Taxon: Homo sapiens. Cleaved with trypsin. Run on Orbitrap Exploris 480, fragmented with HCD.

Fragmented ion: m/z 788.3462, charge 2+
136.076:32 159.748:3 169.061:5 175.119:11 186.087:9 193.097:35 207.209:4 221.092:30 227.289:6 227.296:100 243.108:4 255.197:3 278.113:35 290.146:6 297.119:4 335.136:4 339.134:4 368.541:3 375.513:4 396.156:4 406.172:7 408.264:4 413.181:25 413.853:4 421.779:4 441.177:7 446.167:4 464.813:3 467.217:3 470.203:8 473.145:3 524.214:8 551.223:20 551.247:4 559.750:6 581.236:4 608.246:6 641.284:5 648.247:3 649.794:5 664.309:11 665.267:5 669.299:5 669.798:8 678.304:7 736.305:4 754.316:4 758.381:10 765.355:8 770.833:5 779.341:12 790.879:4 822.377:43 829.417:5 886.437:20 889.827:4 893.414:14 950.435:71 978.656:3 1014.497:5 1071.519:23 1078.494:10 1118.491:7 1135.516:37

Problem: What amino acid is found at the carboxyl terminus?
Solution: R = arginine.

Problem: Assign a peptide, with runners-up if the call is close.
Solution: {"GYGYGQGAGTLNM[+15.9949]DR": "99%"}

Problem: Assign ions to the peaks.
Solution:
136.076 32 immonium Y
159.748 3 unknown
169.061 5 unknown
175.119 11 y1
186.087 9 GQ internal
193.097 35 a2
207.209 4 unknown
221.092 30 b2
227.289 6 unknown
227.296 100 unknown
243.108 4 GQG internal
255.197 3 unknown
278.113 35 b3
290.146 6 y2
297.119 4 unknown
335.136 4 unknown
339.134 4 unknown
368.541 3 unknown
375.513 4 unknown
396.156 4 unknown
406.172 7 GYGQ internal
408.264 4 unknown
413.181 25 a4
413.853 4 unknown
421.779 4 unknown
441.177 7 b4
446.167 4 unknown
464.813 3 unknown
467.217 3 unknown
470.203 8 unknown
473.145 3 unknown
524.214 8 unknown
551.223 20 y4
551.247 4 unknown
559.750 6 y11-NH3^2
581.236 4 unknown
608.246 6 b6-H2O
641.284 5 y12-NH3^2
648.247 3 unknown
649.794 5 y12^2
664.309 11 y5
665.267 5 b7-H2O
669.299 5 y13-H2O^2
669.798 8 y13-H2O^2+i
678.304 7 y13^2
736.305 4 b8-H2O
754.316 4 b8
758.381 10 y7-CH4SO
765.355 8 y6
770.833 5 unknown
779.341 12 prec-H2O^2
790.879 4 unknown
822.377 43 y7
829.417 5 y8-CH4SO
886.437 20 y9-CH4SO
889.827 4 unknown
893.414 14 y8
950.435 71 y9
978.656 3 unknown
1014.497 5 y10-CH4SO
1071.519 23 y11-CH4SO
1078.494 10 y10
1118.491 7 y11-NH3
1135.516 37 y11

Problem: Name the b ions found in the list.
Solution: b2, b3, b4 and b8.

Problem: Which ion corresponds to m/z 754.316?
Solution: The ion at m/z 754.316 is b8, corresponding to the first 8 residues (GYGYGQGA), charge 1+.